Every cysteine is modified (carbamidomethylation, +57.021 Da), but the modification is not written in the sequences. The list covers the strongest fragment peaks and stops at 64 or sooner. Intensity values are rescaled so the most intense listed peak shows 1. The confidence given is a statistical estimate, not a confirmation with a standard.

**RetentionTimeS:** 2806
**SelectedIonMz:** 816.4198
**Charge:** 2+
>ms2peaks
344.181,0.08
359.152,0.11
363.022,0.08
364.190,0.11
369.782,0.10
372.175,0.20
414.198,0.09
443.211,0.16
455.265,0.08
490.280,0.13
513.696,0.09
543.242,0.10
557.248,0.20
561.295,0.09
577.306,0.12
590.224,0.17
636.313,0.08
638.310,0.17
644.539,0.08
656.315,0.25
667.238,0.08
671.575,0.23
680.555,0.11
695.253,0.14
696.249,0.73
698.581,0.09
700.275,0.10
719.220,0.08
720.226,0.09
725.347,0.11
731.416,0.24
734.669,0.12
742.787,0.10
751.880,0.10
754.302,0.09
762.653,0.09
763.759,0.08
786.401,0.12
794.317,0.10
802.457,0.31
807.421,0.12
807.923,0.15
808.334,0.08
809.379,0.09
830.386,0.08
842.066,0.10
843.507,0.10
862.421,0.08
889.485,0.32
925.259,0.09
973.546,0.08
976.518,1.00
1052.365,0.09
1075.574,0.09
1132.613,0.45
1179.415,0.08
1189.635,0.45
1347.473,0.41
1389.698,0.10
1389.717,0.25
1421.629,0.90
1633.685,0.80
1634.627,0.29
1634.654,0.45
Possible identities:
#1 LEEAGGVSSAQLEITK, 99%
Formula: C69H118N18O27; Calculated monoisotopic mass: 1630.8414 Da; Intensity explained: 39%; From protein: Myosin heavy chain 15 (MYH15, A0A3Q1LL07); Taxon: Bos taurus; Order not shown by the fragments: L1-E2, Q11-L12, E13-K16
Ion assignments:
* 344.181 = a3
* 372.175 = b3
* 443.211 = b4
* 490.280 = y4
* 557.248 = b6
* 638.310 = b7-H2O
* 656.315 = b7
* 725.347 = b8-H2O
* 731.416 = y6
* 802.457 = y7
* 807.421 = parent-H2O(2+)
* 807.923 = parent-NH3(2+)
* 830.386 = b9
* 889.485 = y8
* 976.518 = y9
* 1075.574 = y10
* 1132.613 = y11
* 1189.635 = y12
* 1389.717 = y14

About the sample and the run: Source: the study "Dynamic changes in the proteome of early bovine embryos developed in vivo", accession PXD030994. The sample was taken from Bos taurus. Embryo pools lysed, reduced, alkylated and Trypsin/LysC digested with PreOmics iST kit; one embryo-equivalent (~300 ng) on Aurora C18 nanoLC column, 120 min gradient, timsTOF Pro DDA-PASEF; spectral counting quantification. The sample: strain: Holstein (donor dams); material: pooled embryos; setting: developed in vivo; time: 8-12 cell stage. Digestion was done with trypsin. Tandem mass spectra were obtained on timsTOF Pro.